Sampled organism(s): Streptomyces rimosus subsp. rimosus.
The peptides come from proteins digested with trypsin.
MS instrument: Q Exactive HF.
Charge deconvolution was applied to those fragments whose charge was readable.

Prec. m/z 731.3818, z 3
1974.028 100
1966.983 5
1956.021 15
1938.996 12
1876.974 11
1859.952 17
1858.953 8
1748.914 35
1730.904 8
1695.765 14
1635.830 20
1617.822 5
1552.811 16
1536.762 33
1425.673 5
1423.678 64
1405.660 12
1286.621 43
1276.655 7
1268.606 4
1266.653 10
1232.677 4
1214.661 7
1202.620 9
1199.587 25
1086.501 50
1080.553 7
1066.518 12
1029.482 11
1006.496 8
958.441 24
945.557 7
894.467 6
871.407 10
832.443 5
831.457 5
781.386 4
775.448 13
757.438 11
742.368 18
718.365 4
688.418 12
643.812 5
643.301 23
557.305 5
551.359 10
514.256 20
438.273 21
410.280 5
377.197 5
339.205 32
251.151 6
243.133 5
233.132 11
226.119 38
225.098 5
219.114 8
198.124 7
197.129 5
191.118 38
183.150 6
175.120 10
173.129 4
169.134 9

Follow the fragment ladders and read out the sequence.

Precursor m/z = 731.3818, charge = 3+, neutral mass = 2191.124 Da.

y series (read from the C-terminus; start 19.018, water plus a proton):
y1 175.120: +156.102 = R
y3 377.197: +202.077 = a gap (could be A + M, or D + S, or T + T, in either order)
y4 514.256: +137.059 = H
y5 643.301: +129.045 = E
y6 742.368: +99.067 = V
y7 871.407: +129.039 = E
y8 958.441: +87.034 = S
y9 1029.482: +71.041 = A
y10 1086.501: +57.019 = G
y11 1199.587: +113.086 = L/I
y12 1286.621: +87.034 = S
y13 1423.678: +137.057 = H
y14 1536.762: +113.084 = L/I
y15 1635.830: +99.068 = V
y16 1748.914: +113.084 = L/I
y17 1876.974: +128.060 = Q
y18 1974.028: +97.054 = P
From the final y ion to the full peptide (MH+): 218.10 = a gap (could be A + F, in either order)

Beginning at a proton (1.007), read the b ions from the N-terminus:
b2 219.114: +218.107 = a gap (could be A + F, in either order)
b? 557.305: +338.191 = an unread stretch

Together the steps give [218.107]PQLVLHSLGASEVEH[202.077]R, with each open stretch written as its mass. I and L are not distinguished.

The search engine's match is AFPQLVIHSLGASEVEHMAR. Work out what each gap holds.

218.107: AF, 218.106 by calculation
202.077: MA, 202.078 by calculation
Whole peptide: calculated 2191.121 Da, measured 2191.124.

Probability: 0.99
What each peak is:
  175.120 y1
  191.118 a2
  198.124 int(PQ-CO)
  219.114 b2
  225.098 int(HS)
  226.119 int(PQ)
  251.151 int(IH)
  339.205 int(PQL)
  377.197 y3
  438.273 int(PQLV)
  514.256 y4
  551.359 int(PQLVI)
  557.305 b5
  643.301 y5
  643.812 y12++
  688.418 int(PQLVIH)
  742.368 y6
  871.407 y7
  958.441 y8
  1029.482 y9
  1086.501 y10
  1199.587 y11
  1268.606 y12-H2O
  1286.621 y12
  1405.660 y13-H2O
  1423.678 y13
  1536.762 y14
  1617.822 y15-H2O
  1635.830 y15
  1730.904 y16-H2O
  1748.914 y16
  1858.953 y17-H2O
  1859.952 y17-NH3
  1876.974 y17
  1956.021 y18-H2O
  1974.028 y18